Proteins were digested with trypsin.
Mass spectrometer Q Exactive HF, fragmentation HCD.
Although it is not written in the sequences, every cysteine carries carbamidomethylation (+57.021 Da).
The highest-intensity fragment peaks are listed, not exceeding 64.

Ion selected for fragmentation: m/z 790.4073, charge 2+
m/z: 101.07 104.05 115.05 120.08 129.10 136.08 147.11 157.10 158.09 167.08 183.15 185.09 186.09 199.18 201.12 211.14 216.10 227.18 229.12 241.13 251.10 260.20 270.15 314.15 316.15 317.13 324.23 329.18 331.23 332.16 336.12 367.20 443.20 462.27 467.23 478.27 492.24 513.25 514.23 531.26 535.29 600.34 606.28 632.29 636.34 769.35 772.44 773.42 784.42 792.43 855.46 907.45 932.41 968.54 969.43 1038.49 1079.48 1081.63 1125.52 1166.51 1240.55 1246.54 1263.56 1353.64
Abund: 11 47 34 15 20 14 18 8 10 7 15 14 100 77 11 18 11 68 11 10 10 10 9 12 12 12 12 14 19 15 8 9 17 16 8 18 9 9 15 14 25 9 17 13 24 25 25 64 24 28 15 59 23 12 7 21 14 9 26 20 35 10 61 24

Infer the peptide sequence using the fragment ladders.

Precursor record: m/z 790.4073 | charge 2+ | neutral mass 1578.800 Da.

y series, reading in from the C-terminus, initial value water plus a proton (19.018):
y1 147.11: +128.09 = K
y? 478.27: +331.16 = residues left unassigned
y? 535.29: +57.02 = G
y? 636.34: +101.05 = T
y? 792.43: +156.09 = a gap consistent with R, or G + V
y? 907.45: +115.02 = possibly D
y? 1038.49: +131.04 = M
y? 1125.52: +87.03 = S
y? 1240.55: +115.03 = D
y? 1353.64: +113.09 = L/I
Last y ion to whole peptide (MH+): 226.17 = possibly L/I + L/I

These steps get as far as <gap 226.17>LDSM<gap 115.02><gap 156.09>TG<gap 331.16>K, leaving the gaps open. L = Leu or Ile.

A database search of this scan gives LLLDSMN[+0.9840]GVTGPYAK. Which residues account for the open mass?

226.17: LL, 226.168 by calculation
115.02: N[+0.9840], 115.027 by calculation
156.09: GV, 156.090 by calculation
331.16: PYA, 331.153 by calculation
The whole peptide comes to 1578.796 Da, against 1578.800 measured.

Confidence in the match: 0.99
Assigned peaks: immonium M at 104.05, y1-H2O at 129.10, immonium Y at 136.08, y1 at 147.11, a2 at 199.18, y2-NH3 at 201.12, b2 at 227.18, LDS internal at 316.15, PYA internal at 332.16, y4 at 478.27, y5 at 535.29, y6 at 636.34, y8 at 792.43, y9 at 907.45, y10 at 1038.49, y11 at 1125.52, y12 at 1240.55, y13 at 1353.64